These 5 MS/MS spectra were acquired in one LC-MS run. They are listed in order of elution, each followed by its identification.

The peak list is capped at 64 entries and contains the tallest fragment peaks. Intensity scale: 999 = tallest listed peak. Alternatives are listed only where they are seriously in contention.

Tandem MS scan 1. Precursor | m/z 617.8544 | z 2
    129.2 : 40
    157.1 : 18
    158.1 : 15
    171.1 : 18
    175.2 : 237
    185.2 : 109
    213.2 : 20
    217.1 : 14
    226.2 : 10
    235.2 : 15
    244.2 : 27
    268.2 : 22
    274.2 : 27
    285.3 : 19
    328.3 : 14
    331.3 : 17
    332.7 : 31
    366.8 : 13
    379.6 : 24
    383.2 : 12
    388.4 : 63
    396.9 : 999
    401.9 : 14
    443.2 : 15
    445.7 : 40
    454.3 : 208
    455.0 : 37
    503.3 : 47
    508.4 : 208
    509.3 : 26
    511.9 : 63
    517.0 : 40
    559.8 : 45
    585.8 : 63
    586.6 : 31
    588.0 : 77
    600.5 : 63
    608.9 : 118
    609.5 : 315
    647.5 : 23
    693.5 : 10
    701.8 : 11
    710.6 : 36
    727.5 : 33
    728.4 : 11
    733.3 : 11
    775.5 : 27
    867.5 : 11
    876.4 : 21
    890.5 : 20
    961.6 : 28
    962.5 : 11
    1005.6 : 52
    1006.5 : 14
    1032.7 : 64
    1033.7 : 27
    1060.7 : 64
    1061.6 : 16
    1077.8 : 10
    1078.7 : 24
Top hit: VLDDKRPHVR
Chance of being right: 0.99
Calculated monoisotopic mass: 1233.6942 Da; From protein: Histidine--tRNA ligase (hisS, A0QWK7); Location: 210-219; Order not shown by the fragments: V1-L2, P7-H8
Ions assigned:
    129.2 : 40 = unassigned
    157.1 : 18 = unassigned
    158.1 : 15 = unassigned
    171.1 : 18 = unassigned
    175.2 : 237 = y1
    185.2 : 109 = a2
    213.2 : 20 = b2
    217.1 : 14 = unassigned
    226.2 : 10 = unassigned
    235.2 : 15 = unassigned
    244.2 : 27 = unassigned
    268.2 : 22 = unassigned
    274.2 : 27 = y2
    285.3 : 19 = unassigned
    328.3 : 14 = unassigned
    331.3 : 17 = unassigned
    332.7 : 31 = y5^2+
    366.8 : 13 = unassigned
    379.6 : 24 = unassigned
    383.2 : 12 = unassigned
    388.4 : 63 = unassigned
    396.9 : 999 = y6^2+
    401.9 : 14 = unassigned
    443.2 : 15 = unassigned
    445.7 : 40 = unassigned
    454.3 : 208 = y7^2+
    455.0 : 37 = unassigned
    503.3 : 47 = unassigned
    508.4 : 208 = y4
    509.3 : 26 = y4 isotope
    511.9 : 63 = y8^2+
    517.0 : 40 = unassigned
    559.8 : 45 = unassigned
    585.8 : 63 = unassigned
    586.6 : 31 = unassigned
    588.0 : 77 = unassigned
    600.5 : 63 = unassigned
    608.9 : 118 = precursor-18^2+
    609.5 : 315 = unassigned
    647.5 : 23 = y5-17
    693.5 : 10 = unassigned
    701.8 : 11 = unassigned
    710.6 : 36 = unassigned
    727.5 : 33 = b6
    728.4 : 11 = b6 isotope
    733.3 : 11 = unassigned
    775.5 : 27 = y6-17
    867.5 : 11 = unassigned
    876.4 : 21 = unassigned
    890.5 : 20 = y7-17
    961.6 : 28 = b8
    962.5 : 11 = b8 isotope
    1005.6 : 52 = y8-17
    1006.5 : 14 = y8-17 isotope
    1032.7 : 64 = a9
    1033.7 : 27 = unassigned
    1060.7 : 64 = b9
    1061.6 : 16 = b9 isotope
    1077.8 : 10 = unassigned
    1078.7 : 24 = unassigned

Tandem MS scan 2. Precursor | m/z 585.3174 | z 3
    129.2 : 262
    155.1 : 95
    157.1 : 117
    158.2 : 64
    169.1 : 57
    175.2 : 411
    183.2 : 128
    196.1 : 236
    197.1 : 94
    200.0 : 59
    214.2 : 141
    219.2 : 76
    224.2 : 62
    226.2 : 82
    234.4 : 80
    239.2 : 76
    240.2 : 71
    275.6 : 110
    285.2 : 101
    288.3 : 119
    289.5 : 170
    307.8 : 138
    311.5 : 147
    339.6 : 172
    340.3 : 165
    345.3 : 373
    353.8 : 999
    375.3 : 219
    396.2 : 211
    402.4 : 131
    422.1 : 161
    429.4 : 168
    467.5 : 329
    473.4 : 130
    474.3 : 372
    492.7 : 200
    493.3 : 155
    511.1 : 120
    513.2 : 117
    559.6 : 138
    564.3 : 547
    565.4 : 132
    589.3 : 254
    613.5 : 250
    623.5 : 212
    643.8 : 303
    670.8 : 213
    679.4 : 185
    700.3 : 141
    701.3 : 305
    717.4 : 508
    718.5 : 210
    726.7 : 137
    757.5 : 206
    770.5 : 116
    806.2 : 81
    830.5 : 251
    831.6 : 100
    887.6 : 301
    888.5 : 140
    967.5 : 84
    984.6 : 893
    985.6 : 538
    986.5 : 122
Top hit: RKPIQM(+15.99)PGLQDVAER
Chance of being right: 0.99
Calculated monoisotopic mass: 1752.9305 Da; From protein: Chromosome-partitioning protein parB (parB, I7GC04); Location: 295-309; Order not shown by the fragments: R1-K2, P3-Q5, A13-E14
Ions assigned:
    129.2 : 262 = a1
    155.1 : 95 = unassigned
    157.1 : 117 = unassigned
    158.2 : 64 = unassigned
    169.1 : 57 = unassigned
    175.2 : 411 = y1
    183.2 : 128 = unassigned
    196.1 : 236 = unassigned
    197.1 : 94 = unassigned
    200.0 : 59 = unassigned
    214.2 : 141 = unassigned
    219.2 : 76 = unassigned
    224.2 : 62 = unassigned
    226.2 : 82 = unassigned
    234.4 : 80 = unassigned
    239.2 : 76 = unassigned
    240.2 : 71 = unassigned
    275.6 : 110 = unassigned
    285.2 : 101 = b2
    288.3 : 119 = unassigned
    289.5 : 170 = unassigned
    307.8 : 138 = unassigned
    311.5 : 147 = unassigned
    339.6 : 172 = unassigned
    340.3 : 165 = unassigned
    345.3 : 373 = unassigned
    353.8 : 999 = unassigned
    375.3 : 219 = y3
    396.2 : 211 = unassigned
    402.4 : 131 = unassigned
    422.1 : 161 = unassigned
    429.4 : 168 = unassigned
    467.5 : 329 = unassigned
    473.4 : 130 = unassigned
    474.3 : 372 = y4
    492.7 : 200 = y9^2+
    493.3 : 155 = unassigned
    511.1 : 120 = unassigned
    513.2 : 117 = unassigned
    559.6 : 138 = unassigned
    564.3 : 547 = unassigned
    565.4 : 132 = unassigned
    589.3 : 254 = y5
    613.5 : 250 = unassigned
    623.5 : 212 = b5
    643.8 : 303 = unassigned
    670.8 : 213 = unassigned
    679.4 : 185 = unassigned
    700.3 : 141 = y6-17
    701.3 : 305 = unassigned
    717.4 : 508 = y6
    718.5 : 210 = y6 isotope
    726.7 : 137 = unassigned
    757.5 : 206 = unassigned
    770.5 : 116 = b6
    806.2 : 81 = unassigned
    830.5 : 251 = y7
    831.6 : 100 = y7 isotope
    887.6 : 301 = y8
    888.5 : 140 = y8 isotope
    967.5 : 84 = y9-17
    984.6 : 893 = y9
    985.6 : 538 = y9 isotope
    986.5 : 122 = unassigned

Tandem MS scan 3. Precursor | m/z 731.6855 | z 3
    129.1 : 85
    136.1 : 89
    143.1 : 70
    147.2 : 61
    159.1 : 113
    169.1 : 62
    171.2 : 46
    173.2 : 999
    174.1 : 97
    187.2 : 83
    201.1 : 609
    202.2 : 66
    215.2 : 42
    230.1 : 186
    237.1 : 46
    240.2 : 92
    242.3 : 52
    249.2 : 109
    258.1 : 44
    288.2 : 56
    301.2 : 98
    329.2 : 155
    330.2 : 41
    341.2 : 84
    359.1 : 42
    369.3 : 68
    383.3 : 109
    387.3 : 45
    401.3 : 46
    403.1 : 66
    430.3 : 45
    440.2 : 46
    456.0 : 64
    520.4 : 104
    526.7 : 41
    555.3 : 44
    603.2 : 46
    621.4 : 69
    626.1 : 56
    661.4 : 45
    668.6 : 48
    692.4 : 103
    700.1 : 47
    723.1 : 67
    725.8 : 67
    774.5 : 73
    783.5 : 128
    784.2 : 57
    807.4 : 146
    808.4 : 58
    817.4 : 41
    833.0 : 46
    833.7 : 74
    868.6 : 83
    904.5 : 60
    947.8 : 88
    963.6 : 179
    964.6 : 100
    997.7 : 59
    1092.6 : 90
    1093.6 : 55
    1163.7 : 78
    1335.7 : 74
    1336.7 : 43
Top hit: TVVSAAVDDGDAEGVDATHHVK
Chance of being right: 0.99
Calculated monoisotopic mass: 2192.0346 Da; From protein: UspA (MSMEI_4260, I7GBZ6); Location: 189-210; Order not shown by the fragments: T1-V2, G10-D11, G14-V15, H20-V21
Ions assigned:
    129.1 : 85 = y1-18
    136.1 : 89 = unassigned
    143.1 : 70 = unassigned
    147.2 : 61 = y1
    159.1 : 113 = unassigned
    169.1 : 62 = unassigned
    171.2 : 46 = unassigned
    173.2 : 999 = a2
    174.1 : 97 = unassigned
    187.2 : 83 = unassigned
    201.1 : 609 = b2
    202.2 : 66 = unassigned
    215.2 : 42 = unassigned
    230.1 : 186 = unassigned
    237.1 : 46 = unassigned
    240.2 : 92 = unassigned
    242.3 : 52 = unassigned
    249.2 : 109 = unassigned
    258.1 : 44 = unassigned
    288.2 : 56 = unassigned
    301.2 : 98 = unassigned
    329.2 : 155 = unassigned
    330.2 : 41 = unassigned
    341.2 : 84 = unassigned
    359.1 : 42 = unassigned
    369.3 : 68 = b4-18
    383.3 : 109 = y3
    387.3 : 45 = b4
    401.3 : 46 = unassigned
    403.1 : 66 = unassigned
    430.3 : 45 = unassigned
    440.2 : 46 = unassigned
    456.0 : 64 = unassigned
    520.4 : 104 = y4
    526.7 : 41 = unassigned
    555.3 : 44 = unassigned
    603.2 : 46 = unassigned
    621.4 : 69 = y5
    626.1 : 56 = unassigned
    661.4 : 45 = unassigned
    668.6 : 48 = y13^2+
    692.4 : 103 = y6
    700.1 : 47 = unassigned
    723.1 : 67 = unassigned
    725.8 : 67 = unassigned
    774.5 : 73 = y15-18^2+
    783.5 : 128 = y15^2+
    784.2 : 57 = unassigned
    807.4 : 146 = y7
    808.4 : 58 = y7 isotope
    817.4 : 41 = unassigned
    833.0 : 46 = y16^2+
    833.7 : 74 = unassigned
    868.6 : 83 = y17^2+
    904.5 : 60 = unassigned
    947.8 : 88 = y19^2+
    963.6 : 179 = y9
    964.6 : 100 = y9 isotope
    997.7 : 59 = unassigned
    1092.6 : 90 = y10
    1093.6 : 55 = y10 isotope
    1163.7 : 78 = y11
    1335.7 : 74 = y13
    1336.7 : 43 = y13 isotope

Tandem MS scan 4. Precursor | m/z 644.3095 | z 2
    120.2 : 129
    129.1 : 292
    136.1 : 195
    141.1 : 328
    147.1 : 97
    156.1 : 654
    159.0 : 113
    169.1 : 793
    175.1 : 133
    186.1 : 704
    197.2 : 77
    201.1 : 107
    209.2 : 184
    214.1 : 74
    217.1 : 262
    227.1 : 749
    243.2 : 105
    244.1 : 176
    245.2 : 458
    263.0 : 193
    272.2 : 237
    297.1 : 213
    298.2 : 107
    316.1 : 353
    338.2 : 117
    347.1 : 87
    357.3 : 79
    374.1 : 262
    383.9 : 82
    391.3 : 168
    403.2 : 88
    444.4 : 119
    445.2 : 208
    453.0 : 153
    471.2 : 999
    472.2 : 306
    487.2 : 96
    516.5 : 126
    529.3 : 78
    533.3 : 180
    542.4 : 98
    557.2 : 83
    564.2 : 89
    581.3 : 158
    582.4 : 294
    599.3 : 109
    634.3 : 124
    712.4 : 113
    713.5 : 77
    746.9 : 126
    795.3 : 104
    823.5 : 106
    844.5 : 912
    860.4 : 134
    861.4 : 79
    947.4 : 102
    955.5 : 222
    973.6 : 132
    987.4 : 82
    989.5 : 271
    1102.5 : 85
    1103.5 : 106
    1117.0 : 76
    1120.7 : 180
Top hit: GQFDQLQPFAH
Chance of being right: 0.99
Calculated monoisotopic mass: 1286.6044 Da; Order not shown by the fragments: G1-Q2, D4-Q5
Ions assigned:
    120.2 : 129 = unassigned
    129.1 : 292 = unassigned
    136.1 : 195 = unassigned
    141.1 : 328 = unassigned
    147.1 : 97 = unassigned
    156.1 : 654 = y1
    159.0 : 113 = unassigned
    169.1 : 793 = b2-17
    175.1 : 133 = unassigned
    186.1 : 704 = b2
    197.2 : 77 = unassigned
    201.1 : 107 = unassigned
    209.2 : 184 = y2-18
    214.1 : 74 = unassigned
    217.1 : 262 = unassigned
    227.1 : 749 = y2
    243.2 : 105 = unassigned
    244.1 : 176 = unassigned
    245.2 : 458 = unassigned
    263.0 : 193 = unassigned
    272.2 : 237 = unassigned
    297.1 : 213 = unassigned
    298.2 : 107 = unassigned
    316.1 : 353 = b3-17
    338.2 : 117 = unassigned
    347.1 : 87 = unassigned
    357.3 : 79 = unassigned
    374.1 : 262 = y3
    383.9 : 82 = unassigned
    391.3 : 168 = unassigned
    403.2 : 88 = unassigned
    444.4 : 119 = unassigned
    445.2 : 208 = unassigned
    453.0 : 153 = unassigned
    471.2 : 999 = y4
    472.2 : 306 = y4 isotope
    487.2 : 96 = unassigned
    516.5 : 126 = unassigned
    529.3 : 78 = unassigned
    533.3 : 180 = unassigned
    542.4 : 98 = unassigned
    557.2 : 83 = unassigned
    564.2 : 89 = unassigned
    581.3 : 158 = unassigned
    582.4 : 294 = unassigned
    599.3 : 109 = y5
    634.3 : 124 = unassigned
    712.4 : 113 = y6
    713.5 : 77 = unassigned
    746.9 : 126 = unassigned
    795.3 : 104 = unassigned
    823.5 : 106 = y7-17
    844.5 : 912 = unassigned
    860.4 : 134 = unassigned
    861.4 : 79 = unassigned
    947.4 : 102 = unassigned
    955.5 : 222 = y8
    973.6 : 132 = unassigned
    987.4 : 82 = unassigned
    989.5 : 271 = unassigned
    1102.5 : 85 = y9
    1103.5 : 106 = unassigned
    1117.0 : 76 = unassigned
    1120.7 : 180 = unassigned

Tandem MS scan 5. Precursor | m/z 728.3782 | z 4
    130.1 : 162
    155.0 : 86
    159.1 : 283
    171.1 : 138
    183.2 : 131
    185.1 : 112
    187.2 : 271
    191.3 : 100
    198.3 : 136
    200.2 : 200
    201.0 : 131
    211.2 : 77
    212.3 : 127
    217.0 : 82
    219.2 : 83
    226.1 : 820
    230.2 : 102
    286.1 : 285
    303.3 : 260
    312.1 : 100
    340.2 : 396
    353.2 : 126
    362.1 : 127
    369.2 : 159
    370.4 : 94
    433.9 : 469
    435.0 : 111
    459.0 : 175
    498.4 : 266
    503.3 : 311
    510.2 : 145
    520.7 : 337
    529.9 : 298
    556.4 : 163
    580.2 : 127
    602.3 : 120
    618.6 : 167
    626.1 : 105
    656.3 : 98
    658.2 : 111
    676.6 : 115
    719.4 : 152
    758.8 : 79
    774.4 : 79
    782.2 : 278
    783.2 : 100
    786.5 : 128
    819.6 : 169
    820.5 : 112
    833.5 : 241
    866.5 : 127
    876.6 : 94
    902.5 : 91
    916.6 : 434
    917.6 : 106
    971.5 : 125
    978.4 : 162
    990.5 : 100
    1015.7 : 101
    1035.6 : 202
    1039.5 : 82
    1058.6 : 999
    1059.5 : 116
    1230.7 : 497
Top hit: TDAGFHHIVWALPGGTLFGIHQHDKR
Chance of being right: 0.90
Calculated monoisotopic mass: 2909.4838 Da; Order not shown by the fragments: T1-D2, A3-V9, W10-A11, P13-G15, L17-F18, G19-D24, K25-R26
Ions assigned:
    130.1 : 162 = unassigned
    155.0 : 86 = unassigned
    159.1 : 283 = imm. W
    171.1 : 138 = unassigned
    183.2 : 131 = unassigned
    185.1 : 112 = unassigned
    187.2 : 271 = unassigned
    191.3 : 100 = unassigned
    198.3 : 136 = unassigned
    200.2 : 200 = unassigned
    201.0 : 131 = unassigned
    211.2 : 77 = unassigned
    212.3 : 127 = unassigned
    217.0 : 82 = b2
    219.2 : 83 = unassigned
    226.1 : 820 = unassigned
    230.2 : 102 = unassigned
    286.1 : 285 = y2-17
    303.3 : 260 = y2
    312.1 : 100 = unassigned
    340.2 : 396 = unassigned
    353.2 : 126 = unassigned
    362.1 : 127 = unassigned
    369.2 : 159 = unassigned
    370.4 : 94 = unassigned
    433.9 : 469 = unassigned
    435.0 : 111 = unassigned
    459.0 : 175 = unassigned
    498.4 : 266 = unassigned
    503.3 : 311 = unassigned
    510.2 : 145 = unassigned
    520.7 : 337 = b15^3+
    529.9 : 298 = unassigned
    556.4 : 163 = unassigned
    580.2 : 127 = unassigned
    602.3 : 120 = unassigned
    618.6 : 167 = b11^2+
    626.1 : 105 = y10^2+
    656.3 : 98 = unassigned
    658.2 : 111 = unassigned
    676.6 : 115 = y11^2+
    719.4 : 152 = unassigned
    758.8 : 79 = unassigned
    774.4 : 79 = unassigned
    782.2 : 278 = y14^2+
    783.2 : 100 = unassigned
    786.5 : 128 = unassigned
    819.6 : 169 = unassigned
    820.5 : 112 = unassigned
    833.5 : 241 = unassigned
    866.5 : 127 = unassigned
    876.6 : 94 = unassigned
    902.5 : 91 = unassigned
    916.6 : 434 = unassigned
    917.6 : 106 = unassigned
    971.5 : 125 = unassigned
    978.4 : 162 = b9
    990.5 : 100 = y8
    1015.7 : 101 = unassigned
    1035.6 : 202 = unassigned
    1039.5 : 82 = unassigned
    1058.6 : 999 = unassigned
    1059.5 : 116 = unassigned
    1230.7 : 497 = unassigned

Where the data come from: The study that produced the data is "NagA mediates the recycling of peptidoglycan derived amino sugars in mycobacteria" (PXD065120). The sample originates from Mycolicibacterium smegmatis. Cells grown in 7H9 to OD600 0.8, lysed by lysozyme, bead-beating and sonication; proteins run briefly on SDS-PAGE, in-gel trypsin digestion; nanoLC on Orbitrap Fusion, HCD, label-free. Sample details: material: whole cells; medium: Middlebrook 7H9; time: mid-exponential phase (OD600 0.8); genotype: wild type. The peptides result from digestion with trypsin. Data were collected on Orbitrap Fusion. Fragments were measured at unit resolution, so match them within 0.5 m/z.